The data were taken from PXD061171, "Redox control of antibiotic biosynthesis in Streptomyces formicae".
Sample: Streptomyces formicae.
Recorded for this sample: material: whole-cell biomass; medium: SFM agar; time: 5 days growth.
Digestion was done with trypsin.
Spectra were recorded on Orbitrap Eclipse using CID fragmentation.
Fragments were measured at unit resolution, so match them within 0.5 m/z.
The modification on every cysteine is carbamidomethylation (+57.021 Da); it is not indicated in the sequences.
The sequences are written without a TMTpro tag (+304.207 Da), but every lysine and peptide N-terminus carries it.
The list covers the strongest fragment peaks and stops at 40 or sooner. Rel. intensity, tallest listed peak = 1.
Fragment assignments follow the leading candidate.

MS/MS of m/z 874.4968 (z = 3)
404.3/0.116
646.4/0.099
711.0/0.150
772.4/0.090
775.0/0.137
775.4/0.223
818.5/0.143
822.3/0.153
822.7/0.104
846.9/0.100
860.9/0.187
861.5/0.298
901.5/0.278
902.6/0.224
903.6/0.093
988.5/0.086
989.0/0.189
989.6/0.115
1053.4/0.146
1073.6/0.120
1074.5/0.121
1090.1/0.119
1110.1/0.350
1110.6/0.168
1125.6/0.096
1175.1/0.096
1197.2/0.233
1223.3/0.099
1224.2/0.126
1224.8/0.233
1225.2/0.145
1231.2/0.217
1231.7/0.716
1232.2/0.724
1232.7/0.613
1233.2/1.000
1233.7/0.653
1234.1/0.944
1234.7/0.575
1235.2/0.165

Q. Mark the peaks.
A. 772.4 = y8; 901.5 = y9; 1073.6 = y11; 846.9 = y14++; 989.0 = y17++; 1053.4 = y18++; 1110.1 = y19++; 404.3 = b1; 646.4 = b3; 775.0 = b9++; 860.9 = b11++; 1090.1 = b16++; 1125.6 = b17++; 1175.1 = b18++; 1224.2 = b19++

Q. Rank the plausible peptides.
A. VLEGNLGKEGDEATGVAVVR [99%]

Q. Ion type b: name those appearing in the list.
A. b1, b3, b9, b11, b16, b17, b18 and b19.

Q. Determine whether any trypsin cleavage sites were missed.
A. The peptide has 1, after K8.

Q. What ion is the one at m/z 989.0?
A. m/z 989.0: y17++, the last 17 residues (GNLGKEGDEATGVAVVR), charge 2+.

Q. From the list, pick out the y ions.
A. y8, y9, y11, y14, y17, y18 and y19.